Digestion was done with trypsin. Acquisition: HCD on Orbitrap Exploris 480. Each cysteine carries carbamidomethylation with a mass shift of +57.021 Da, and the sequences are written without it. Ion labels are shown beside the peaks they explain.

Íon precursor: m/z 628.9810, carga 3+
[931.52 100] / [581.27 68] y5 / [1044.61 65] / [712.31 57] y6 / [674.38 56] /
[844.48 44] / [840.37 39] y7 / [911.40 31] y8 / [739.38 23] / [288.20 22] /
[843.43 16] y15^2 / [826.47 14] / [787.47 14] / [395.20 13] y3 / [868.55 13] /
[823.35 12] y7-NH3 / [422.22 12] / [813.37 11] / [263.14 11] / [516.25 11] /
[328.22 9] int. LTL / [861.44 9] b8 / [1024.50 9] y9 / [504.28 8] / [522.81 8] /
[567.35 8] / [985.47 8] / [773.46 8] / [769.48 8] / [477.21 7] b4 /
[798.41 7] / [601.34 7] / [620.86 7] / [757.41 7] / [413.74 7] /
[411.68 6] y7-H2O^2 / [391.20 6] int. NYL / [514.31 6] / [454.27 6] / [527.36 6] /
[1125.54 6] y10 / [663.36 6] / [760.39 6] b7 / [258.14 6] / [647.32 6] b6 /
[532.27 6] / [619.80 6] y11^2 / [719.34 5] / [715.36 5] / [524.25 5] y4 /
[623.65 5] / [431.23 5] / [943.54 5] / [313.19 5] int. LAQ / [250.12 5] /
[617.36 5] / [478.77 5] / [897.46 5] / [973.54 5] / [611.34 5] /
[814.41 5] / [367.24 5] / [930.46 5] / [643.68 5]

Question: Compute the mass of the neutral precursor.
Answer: 1883.921 Da, found by subtracting 1.00728 from the m/z and multiplying the difference by 3.

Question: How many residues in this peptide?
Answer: 17 residues in total.

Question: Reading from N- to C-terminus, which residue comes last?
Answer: R, that is, arginine.

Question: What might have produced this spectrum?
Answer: {"AQNYLGLTLAQMGEYGR": 0.99}

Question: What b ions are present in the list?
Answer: b4, b6, b7 and b8.

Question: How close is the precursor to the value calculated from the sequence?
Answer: The calculated m/z is 628.9806, so the error is +0.6 ppm.

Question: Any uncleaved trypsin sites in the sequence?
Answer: It has none.